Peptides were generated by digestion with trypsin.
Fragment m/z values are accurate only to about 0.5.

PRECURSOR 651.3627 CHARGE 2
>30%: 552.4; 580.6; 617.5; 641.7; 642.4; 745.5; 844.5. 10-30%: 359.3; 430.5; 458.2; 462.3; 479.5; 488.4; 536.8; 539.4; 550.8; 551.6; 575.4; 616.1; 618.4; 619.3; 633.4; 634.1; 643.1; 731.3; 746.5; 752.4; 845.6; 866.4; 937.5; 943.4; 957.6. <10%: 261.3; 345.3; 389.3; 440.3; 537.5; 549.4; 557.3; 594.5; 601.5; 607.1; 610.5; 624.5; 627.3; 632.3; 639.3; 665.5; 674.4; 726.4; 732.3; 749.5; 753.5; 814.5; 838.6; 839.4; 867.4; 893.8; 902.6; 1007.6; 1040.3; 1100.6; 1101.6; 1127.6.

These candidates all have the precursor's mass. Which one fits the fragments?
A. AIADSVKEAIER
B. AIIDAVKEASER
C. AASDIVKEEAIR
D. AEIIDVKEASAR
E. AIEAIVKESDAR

C: AASDIVKEEAIR. Ion types: b and y; matched: 9 for A, 3 for B, 16 for C, 5 for D and 2 for E.

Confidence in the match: 90%
Marked peaks: 345.3: b4 | 359.3: y3 | 440.3: b5-H2O | 458.2: b5 | 479.5: y8(2+) | 488.4: y4 | 536.8: y9(2+) | 539.4: b6-H2O | 557.3: b6 | 580.6: y10(2+) | 616.1: y11(2+) | 617.5: y5 | 618.4: y5 M+1 | 642.4: prec-H2O(2+) | 745.5: y6 | 746.5: y6 M+1 | 814.5: b8 | 844.5: y7 | 845.6: y7 M+1 | 943.4: b9 | 957.6: y8 | 1127.6: b11